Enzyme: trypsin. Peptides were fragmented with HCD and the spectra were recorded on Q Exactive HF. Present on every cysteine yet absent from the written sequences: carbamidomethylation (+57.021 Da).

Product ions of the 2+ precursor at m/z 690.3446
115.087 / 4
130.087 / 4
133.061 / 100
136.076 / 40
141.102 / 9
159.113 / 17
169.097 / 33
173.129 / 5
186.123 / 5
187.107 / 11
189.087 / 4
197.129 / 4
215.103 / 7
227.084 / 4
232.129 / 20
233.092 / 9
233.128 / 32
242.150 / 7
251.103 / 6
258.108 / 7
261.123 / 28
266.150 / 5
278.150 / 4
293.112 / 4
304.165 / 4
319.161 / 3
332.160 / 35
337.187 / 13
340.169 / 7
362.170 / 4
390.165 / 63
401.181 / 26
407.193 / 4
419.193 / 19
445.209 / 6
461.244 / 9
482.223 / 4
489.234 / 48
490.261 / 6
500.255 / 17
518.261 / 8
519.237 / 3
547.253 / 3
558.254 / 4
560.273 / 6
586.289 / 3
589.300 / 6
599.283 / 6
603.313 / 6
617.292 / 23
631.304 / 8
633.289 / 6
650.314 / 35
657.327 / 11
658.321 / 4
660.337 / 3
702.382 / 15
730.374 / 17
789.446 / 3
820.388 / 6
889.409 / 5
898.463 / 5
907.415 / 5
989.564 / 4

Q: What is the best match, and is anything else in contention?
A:
1. AGIPYEVPAYSVN - 99%

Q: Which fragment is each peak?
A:
133.061,y1
136.076,Y immonium
215.103,y2-NH3
232.129,y2
242.150,b3
319.161,y3
332.160,PAY internal
390.165,PYE internal
419.193,PAYS internal
482.223,y4
489.234,PYEV internal
518.261,PAYSV internal
586.289,PYEVP internal
603.313,a6
631.304,b6
633.289,y6-NH3
650.314,y6
657.327,PYEVPA internal
702.382,a7
730.374,b7
898.463,b9